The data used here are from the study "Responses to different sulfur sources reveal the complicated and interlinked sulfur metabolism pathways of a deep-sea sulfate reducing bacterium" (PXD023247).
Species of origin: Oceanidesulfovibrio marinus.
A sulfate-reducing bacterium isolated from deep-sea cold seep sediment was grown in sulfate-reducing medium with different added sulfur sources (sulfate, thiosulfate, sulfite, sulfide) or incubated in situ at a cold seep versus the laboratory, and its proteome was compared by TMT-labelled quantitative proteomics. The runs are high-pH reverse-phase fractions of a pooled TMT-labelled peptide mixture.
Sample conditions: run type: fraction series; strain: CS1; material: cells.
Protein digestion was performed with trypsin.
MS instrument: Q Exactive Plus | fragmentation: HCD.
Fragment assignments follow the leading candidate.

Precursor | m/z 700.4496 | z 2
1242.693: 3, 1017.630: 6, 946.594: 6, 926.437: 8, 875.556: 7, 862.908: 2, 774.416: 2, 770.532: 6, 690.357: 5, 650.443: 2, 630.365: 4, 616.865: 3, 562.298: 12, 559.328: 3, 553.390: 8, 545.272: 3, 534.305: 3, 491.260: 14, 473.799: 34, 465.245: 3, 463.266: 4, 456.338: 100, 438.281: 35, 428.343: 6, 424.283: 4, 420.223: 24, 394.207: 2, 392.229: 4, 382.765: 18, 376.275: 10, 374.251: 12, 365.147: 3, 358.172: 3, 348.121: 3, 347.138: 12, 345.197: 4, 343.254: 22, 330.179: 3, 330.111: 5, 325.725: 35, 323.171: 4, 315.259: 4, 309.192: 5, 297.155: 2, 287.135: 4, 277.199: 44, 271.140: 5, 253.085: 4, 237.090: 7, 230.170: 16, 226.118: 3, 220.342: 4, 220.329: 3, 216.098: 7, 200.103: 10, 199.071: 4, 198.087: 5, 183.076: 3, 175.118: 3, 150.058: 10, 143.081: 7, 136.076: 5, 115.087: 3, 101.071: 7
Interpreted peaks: no assignments
Proposed peptide: no confident match
Precursor neutral mass: 1398.885 Da